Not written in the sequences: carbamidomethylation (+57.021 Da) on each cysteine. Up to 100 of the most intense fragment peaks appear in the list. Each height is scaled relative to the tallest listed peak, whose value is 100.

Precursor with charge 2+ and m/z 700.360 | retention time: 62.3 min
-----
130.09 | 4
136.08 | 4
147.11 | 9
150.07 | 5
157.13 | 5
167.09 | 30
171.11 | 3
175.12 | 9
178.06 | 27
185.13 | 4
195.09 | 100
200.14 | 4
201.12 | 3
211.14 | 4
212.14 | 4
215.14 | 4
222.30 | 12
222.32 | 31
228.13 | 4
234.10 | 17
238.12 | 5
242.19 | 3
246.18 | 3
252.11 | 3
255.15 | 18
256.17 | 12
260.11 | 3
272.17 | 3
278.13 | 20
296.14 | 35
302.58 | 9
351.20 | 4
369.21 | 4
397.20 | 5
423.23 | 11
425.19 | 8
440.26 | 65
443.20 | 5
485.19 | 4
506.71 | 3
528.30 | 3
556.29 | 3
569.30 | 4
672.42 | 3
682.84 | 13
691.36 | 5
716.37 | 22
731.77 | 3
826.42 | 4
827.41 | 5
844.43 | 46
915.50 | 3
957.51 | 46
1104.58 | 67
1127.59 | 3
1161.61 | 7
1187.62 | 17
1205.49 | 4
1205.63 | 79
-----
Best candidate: GHTFIQFEPAPR
Estimated confidence: very high
PTMs: none | Molecular formula: C65H94N18O17 | Monoisotopic mass: 1398.7044 Da | Precursor neutral mass: 1398.705 Da | Stretches of unproven order: G1-H2, P9-A10
Annotated peaks:
175.12	y1
272.17	y2
440.26	y4
569.30	y5
716.37	y6
844.43	y7
957.51	y8
1104.58	y9
1205.63	y10
195.09	b2
296.14	b3
443.20	b4
556.29	b5
255.15	y2-NH3
423.23	y4-NH3
826.42	y7-H2O
827.41	y7-NH3
1187.62	y10-H2O
278.13	b3-H2O
425.19	b4-H2O
167.09	a2
528.30	a5
691.36	precursor-H2O^2

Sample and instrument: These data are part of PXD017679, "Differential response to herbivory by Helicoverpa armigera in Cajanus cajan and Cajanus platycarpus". The biological source of the sample is Cajanus cajan. The sample: material: leaf. Enzymatic digestion was performed using trypsin. Analysis was carried out on Q Exactive HF.